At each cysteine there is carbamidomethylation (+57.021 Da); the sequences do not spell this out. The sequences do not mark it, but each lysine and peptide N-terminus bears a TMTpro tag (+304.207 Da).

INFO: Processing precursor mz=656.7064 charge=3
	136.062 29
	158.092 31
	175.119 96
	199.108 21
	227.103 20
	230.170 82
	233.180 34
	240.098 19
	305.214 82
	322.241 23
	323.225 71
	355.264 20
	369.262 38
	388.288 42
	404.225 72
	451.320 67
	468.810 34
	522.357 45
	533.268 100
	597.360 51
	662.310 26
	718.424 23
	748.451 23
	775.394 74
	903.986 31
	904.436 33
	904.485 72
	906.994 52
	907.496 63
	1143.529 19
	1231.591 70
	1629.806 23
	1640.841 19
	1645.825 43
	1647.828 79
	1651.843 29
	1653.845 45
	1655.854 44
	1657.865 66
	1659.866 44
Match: KAQQELEEQTR, probability 99%
Mods: only the fixed ones
Chemical formula: C71[13C]14H144N20[15N]4O28
Monoisotopic mass: 1967.0933 Da
Precursor error: +2.1 ppm
Intensity explained: 40%
From protein: Moesin (Msn, P26041)
Order not shown by the fragments: A2-Q3, Q9-T10
Peak labels: 175.119: y1, 404.225: y3, 533.268: y4, 662.310: y5, 775.394: y6, 904.436: y7, 1231.591: y10, 369.262: b1++, 468.810: b3++, 597.360: b5++, 718.424: b7++, 158.092: y1-NH3, 1143.529: y9-NH3, 305.214: cleaved tag

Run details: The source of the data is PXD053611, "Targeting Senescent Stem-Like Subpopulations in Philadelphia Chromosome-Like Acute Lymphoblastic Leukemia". Sample: Mus musculus. Sample details: run type: fraction series; material: leukemia cells from xenograft; health: CRLF2-rearranged Ph-like B-cell acute lymphoblastic leukemia; treatment: ruxolitinib in vivo; extract: TiO2 phosphopeptide enrichment; mixed channels: ruxolitinib 0, 3, 7, 28, 56 days in two xenograft models; fraction: 18. Enzymatic digestion was performed using trypsin. The fragmentation method was HCD, and the measurements were made on Q Exactive HF.